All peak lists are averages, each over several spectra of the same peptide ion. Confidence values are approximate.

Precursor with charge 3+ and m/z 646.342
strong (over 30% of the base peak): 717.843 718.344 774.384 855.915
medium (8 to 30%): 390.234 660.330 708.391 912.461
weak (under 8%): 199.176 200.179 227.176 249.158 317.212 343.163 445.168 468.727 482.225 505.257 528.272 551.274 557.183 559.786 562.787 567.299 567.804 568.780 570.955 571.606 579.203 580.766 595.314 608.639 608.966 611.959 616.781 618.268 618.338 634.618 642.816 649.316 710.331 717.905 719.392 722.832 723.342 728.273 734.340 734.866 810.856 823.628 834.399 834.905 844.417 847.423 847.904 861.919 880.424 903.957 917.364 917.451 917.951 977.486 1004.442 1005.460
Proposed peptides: {"ILYIDGERPGDLYGTVR": "99%"}
PTMs: none | Chemical formula: C87H137N23O27 | Calculated mass: 1936.0054 Da
Assigned peaks: 855.915 is y15++, 774.384 is y14++, 718.344 is y13++ M+1, 717.843 is y13++, 660.330 is y12++, 912.461 is y16++, 390.234 is b3, 708.391 is y6, 977.486 is y9, 595.314 is y5, 903.957 is y16-NH3++, 227.176 is b2, 608.966 is y16+++ M+1, 618.338 is b5, 505.257 is internal-LYID, 880.424 is y8, 608.639 is y16+++, 199.176 is a2, 567.299 is y10++, 343.163 is internal-GER

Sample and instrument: Derived from Zea mays. Fragmentation method: CID.